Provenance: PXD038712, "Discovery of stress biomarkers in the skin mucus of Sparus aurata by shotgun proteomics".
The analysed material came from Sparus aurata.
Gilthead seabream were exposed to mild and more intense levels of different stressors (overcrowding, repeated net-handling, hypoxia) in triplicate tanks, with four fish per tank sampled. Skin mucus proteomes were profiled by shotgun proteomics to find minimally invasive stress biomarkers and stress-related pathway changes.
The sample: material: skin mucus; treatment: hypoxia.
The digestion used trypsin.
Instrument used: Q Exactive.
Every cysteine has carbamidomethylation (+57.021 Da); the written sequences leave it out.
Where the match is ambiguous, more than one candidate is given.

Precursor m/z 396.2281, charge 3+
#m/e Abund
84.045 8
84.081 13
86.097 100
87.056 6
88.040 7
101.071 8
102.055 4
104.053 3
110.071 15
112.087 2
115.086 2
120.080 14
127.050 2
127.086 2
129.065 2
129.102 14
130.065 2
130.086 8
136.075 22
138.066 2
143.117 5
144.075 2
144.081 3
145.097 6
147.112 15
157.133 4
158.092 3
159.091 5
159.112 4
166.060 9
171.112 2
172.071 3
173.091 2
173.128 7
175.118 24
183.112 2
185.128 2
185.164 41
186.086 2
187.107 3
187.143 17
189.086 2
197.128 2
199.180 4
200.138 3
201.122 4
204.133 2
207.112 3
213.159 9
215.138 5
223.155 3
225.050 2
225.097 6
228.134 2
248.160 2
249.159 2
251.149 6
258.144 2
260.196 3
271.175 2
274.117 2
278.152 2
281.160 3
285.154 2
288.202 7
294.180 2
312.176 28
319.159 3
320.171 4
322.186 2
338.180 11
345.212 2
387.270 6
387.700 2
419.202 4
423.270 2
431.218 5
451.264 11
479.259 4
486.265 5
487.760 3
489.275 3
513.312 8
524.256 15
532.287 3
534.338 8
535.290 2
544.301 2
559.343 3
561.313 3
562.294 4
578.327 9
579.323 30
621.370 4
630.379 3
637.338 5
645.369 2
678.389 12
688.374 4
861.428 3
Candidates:
  VLISHLPDHR (99%)
Elemental formula: C53H87N17O14; Precursor mass error: +0.5 ppm; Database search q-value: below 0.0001; Protein: phosphoenolpyruvate carboxykinase (GTP) (LOC115570473, A0A671VR66); Location: 230-239; Neutral mass: 1185.662 Da; Order taken from the database: P7-D8
Peak identities: 86.097 immonium L/I, 88.040 immonium D, 110.071 immonium H, 112.087 immonium R-17, 158.092 y1-17, 175.118 y1, 185.164 a2, 213.159 b2, 312.176 y2, 320.171 int ISH-18, 338.180 int ISH, 387.700 y6^2, 431.218 y7^2, 451.264 int LISH, 487.760 y8^2, 524.256 y4, 535.290 y9-18^2, 544.301 y9^2, 637.338 y5, 861.428 y7